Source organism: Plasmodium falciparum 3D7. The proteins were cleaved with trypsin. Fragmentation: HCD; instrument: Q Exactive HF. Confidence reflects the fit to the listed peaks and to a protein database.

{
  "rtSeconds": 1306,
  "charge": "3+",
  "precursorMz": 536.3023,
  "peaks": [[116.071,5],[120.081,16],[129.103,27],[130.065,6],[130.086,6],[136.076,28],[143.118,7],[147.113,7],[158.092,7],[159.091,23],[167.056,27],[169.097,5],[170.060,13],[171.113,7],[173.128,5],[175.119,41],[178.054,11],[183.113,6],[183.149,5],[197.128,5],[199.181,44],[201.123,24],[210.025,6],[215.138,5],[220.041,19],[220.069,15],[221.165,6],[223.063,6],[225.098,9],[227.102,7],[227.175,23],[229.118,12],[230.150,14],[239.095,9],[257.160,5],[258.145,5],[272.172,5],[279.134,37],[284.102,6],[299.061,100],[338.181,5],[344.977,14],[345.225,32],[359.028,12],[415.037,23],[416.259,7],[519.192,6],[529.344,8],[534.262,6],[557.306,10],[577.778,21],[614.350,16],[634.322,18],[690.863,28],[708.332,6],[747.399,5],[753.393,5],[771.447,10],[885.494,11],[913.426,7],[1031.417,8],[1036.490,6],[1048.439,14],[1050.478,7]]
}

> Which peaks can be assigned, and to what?
y1 175.119, y3 345.225, y5 557.306, y9²⁺ 534.262, y10²⁺ 577.778, y11²⁺ 634.322, y12²⁺ 690.863, y13²⁺ 747.399, b2 227.175, y1-NH3 158.092, y7-NH3 753.393, y8-NH3 913.426, a2 199.181, internal-ISH 338.181

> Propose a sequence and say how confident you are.
IILISHC(cam)GRPDGLR
P(correct): 99%

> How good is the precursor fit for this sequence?
Calc. m/z 536.2997, error +4.8 ppm.

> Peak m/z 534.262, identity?
m/z 534.262 corresponds to y9²⁺, i.e. the last 9 residues (HCGRPDGLR), charge 2+.

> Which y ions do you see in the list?
y1, y3, y5, y9, y10, y11, y12 and y13.